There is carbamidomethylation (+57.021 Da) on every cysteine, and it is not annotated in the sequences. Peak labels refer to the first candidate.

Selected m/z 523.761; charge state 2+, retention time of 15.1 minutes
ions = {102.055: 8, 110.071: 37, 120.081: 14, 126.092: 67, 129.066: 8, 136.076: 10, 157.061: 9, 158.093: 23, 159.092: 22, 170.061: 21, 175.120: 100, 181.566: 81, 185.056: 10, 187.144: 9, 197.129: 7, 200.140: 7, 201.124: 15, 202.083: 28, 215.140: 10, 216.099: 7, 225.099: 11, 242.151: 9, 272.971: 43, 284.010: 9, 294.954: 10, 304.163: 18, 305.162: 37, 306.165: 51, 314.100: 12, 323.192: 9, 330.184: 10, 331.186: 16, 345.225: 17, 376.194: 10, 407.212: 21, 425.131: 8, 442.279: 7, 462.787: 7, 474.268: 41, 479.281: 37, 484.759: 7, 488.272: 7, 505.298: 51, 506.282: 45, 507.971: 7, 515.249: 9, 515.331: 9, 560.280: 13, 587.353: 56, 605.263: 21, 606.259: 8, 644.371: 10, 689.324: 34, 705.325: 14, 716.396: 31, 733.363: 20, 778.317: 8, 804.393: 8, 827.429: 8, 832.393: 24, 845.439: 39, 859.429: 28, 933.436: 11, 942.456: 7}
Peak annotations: 175.120 -> y1 +R | 304.163 -> y2 +E | 474.268 -> y3 +K[Acetyl] | 587.353 -> y4 +L | 716.396 -> y5 +E | 845.439 -> y6 +E | 202.083 -> b2 +SN | 158.093 -> y1-17 | 827.429 -> y6-18 | 942.456 -> y7-17 | 185.056 -> b2-17 | 314.100 -> b3-17 | 515.249 -> prec-17^2+ | 102.055 -> imm E | 126.092 -> imm K(ac)-17
Sequences that fit:
#1 SNEELK[Acetyl]ER: secure
Chemical formula: C42H71N13O18
Bonds covered: 6 of 7
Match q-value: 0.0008
Order not fixed by the main ion series: S1-N2

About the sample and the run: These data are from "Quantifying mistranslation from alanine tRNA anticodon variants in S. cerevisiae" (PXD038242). Source organism: Saccharomyces cerevisiae. Sample details: material: cells; medium: medium lacking leucine and uracil. Digestion enzyme: trypsin. The fragmentation method was HCD, and the measurements were made on Orbitrap Eclipse.